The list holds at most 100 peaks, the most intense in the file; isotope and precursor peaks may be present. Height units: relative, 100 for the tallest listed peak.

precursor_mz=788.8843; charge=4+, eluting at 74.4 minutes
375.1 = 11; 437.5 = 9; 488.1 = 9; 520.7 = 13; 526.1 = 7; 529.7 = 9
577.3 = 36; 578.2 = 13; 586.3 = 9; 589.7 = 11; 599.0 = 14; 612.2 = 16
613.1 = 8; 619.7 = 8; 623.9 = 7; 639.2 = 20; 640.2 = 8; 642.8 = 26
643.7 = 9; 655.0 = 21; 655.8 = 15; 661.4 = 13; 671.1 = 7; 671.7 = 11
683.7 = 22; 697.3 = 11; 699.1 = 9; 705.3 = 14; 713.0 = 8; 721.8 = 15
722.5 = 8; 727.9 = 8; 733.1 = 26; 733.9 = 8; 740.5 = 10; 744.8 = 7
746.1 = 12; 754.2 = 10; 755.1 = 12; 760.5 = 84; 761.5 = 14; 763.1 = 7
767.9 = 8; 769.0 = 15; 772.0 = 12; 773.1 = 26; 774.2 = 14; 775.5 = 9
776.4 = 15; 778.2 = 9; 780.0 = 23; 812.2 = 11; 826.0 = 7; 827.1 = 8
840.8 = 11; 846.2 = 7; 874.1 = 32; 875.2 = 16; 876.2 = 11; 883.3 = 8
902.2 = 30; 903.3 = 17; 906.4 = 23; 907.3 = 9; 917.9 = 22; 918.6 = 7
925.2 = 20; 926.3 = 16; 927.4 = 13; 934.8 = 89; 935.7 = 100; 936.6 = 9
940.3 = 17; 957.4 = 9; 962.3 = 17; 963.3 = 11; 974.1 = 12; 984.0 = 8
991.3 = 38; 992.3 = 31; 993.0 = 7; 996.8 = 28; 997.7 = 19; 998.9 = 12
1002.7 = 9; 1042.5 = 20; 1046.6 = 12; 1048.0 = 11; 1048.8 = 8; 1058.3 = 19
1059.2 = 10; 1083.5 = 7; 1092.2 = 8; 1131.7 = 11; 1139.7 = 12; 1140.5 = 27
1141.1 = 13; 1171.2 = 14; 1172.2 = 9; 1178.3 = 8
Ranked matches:
  C[+57.0215]PEVLFQPSIIGM[+15.9949]EAAGIHETTYNSIMK: 0.45
  C[+57.0215]PEVLFQPSLIGMEAAGIHETTYNSIM[+15.9949]K: 0.35
  C[+57.0215]PEVLFQPSIIGMEAAGIHETTYNSIM[+15.9949]K: 0.15
Measured neutral mass: 3151.508 Da
Assignments for the leading candidate: 957.4 -> y8, 906.4 -> y16^2, 934.8 -> y17^2, 623.9 -> y17^3, 991.3 -> y18^2, 1048.0 -> y19^2, 760.5 -> y21^3

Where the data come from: Untargeted LC-MS runs of samples labelled Opuntia (prickly pear cactus), in two groups coded E and EndoR that were acquired on different occasions. Enzymatic digestion was performed using trypsin. Ion dissociation was performed by CID. MS2 resolution: low (0.5 m/z tolerance).